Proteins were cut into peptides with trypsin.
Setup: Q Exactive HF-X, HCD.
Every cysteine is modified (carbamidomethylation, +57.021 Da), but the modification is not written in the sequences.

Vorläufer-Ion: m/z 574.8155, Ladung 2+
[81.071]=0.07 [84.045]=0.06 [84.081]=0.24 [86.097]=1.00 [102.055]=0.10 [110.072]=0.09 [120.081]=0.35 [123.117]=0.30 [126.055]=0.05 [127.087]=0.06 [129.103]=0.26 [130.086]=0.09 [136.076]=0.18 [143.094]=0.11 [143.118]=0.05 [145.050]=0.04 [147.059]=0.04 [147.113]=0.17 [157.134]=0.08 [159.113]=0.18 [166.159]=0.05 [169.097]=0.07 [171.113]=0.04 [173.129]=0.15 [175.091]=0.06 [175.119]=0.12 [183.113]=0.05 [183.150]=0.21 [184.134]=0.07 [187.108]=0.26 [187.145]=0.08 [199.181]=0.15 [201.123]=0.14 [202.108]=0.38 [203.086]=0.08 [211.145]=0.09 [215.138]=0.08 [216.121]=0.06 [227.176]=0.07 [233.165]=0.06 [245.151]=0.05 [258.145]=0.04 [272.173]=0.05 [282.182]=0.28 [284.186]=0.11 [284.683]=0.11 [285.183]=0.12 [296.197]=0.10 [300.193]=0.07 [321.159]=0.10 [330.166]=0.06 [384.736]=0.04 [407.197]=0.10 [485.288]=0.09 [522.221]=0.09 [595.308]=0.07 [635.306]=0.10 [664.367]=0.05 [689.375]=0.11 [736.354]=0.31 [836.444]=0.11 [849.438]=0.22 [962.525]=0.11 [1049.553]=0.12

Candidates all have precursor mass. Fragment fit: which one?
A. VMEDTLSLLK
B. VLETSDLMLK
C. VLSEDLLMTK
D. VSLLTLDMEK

Candidate D. In terms of matched b and y ions, the counts are 2 for A, 2 for B, 4 for C and 10 for D.

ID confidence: 99%
Assignments: y(1) (147.11); y(3) (407.20); y(4) (522.22); y(5) (635.31); y(6) (736.35); y(7) (849.44); y(8) (962.53); y(9) (1049.55); b(2) (187.11); b(3) (300.19); y(1)-H2O (129.10); y(1)-NH3 (130.09); y(2)-H2O (258.15); b(2)-H2O (169.10); b(3)-H2O (282.18); a(2) (159.11); internal-TLD (330.17); imm E-H2O (84.05); imm K-NH3 (84.08); imm L/I (86.10); imm E (102.06)